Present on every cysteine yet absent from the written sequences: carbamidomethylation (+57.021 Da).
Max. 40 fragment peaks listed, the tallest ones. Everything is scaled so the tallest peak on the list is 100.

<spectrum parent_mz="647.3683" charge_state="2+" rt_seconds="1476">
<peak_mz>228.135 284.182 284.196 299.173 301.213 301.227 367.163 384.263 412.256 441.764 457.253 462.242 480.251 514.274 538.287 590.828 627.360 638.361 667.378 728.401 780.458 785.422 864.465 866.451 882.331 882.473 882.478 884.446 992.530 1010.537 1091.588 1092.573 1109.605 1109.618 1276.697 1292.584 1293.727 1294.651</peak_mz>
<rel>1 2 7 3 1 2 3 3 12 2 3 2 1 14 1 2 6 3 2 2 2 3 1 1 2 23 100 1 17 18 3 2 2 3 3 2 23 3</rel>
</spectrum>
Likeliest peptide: IAVQPGTLGPQGR
Est. probability: 0.99
Chemical formula: C56H96N18O17
Monoisotopic mass: 1292.7201 Da
Matched intensity: 81%
Cleavages seen: 9 of 12
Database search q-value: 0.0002
Fragment ions: 882.478 is y9 | 1293.727 is precursor | 1010.537 is y10 | 992.530 is y10-H2O | 514.274 is y5 | 412.256 is b4 | 284.196 is b3 | 627.360 is y6 | 299.173 is internal AVQ | 457.253 is y4 | 384.263 is a4 | 785.422 is y8 | 1091.588 is y11-H2O | 638.361 is precursor-H2O++ | 780.458 is b8 | 1092.573 is y11-NH3 | 1109.605 is y11 | 728.401 is y7 | 667.378 is b7 | 590.828 is y12++ | 864.465 is y9-H2O | 228.135 is internal VQ

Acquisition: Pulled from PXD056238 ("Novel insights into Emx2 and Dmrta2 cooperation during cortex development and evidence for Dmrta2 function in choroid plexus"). The analysed material came from Mus musculus. Protease for the digest: trypsin. What were the spectra measured on? timsTOF Pro.